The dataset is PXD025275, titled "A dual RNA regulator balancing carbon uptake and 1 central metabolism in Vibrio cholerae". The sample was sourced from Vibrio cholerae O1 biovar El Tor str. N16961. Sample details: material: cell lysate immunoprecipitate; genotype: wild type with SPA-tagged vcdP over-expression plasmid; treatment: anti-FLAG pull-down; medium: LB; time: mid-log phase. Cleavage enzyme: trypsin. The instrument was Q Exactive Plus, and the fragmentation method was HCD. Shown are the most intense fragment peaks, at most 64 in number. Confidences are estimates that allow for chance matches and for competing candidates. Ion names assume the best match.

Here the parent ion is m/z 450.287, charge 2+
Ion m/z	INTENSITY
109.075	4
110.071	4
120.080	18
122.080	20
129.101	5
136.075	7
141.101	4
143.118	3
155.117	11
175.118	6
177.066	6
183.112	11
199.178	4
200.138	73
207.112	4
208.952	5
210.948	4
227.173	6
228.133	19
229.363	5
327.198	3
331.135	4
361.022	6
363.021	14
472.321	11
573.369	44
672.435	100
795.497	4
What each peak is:
672.435  y6
200.138  a2
573.369  y5
228.133  b2
175.118  y1
327.198  b3
Match: VQVSVLVR
Reliability: 85%
Modified residues: none | Chemical formula: C40H74N12O11 | Explained intensity: 61% | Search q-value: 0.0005 | Precursor neutral mass: 898.559 Da | Order not shown by the fragments: V1-Q2, S4-V7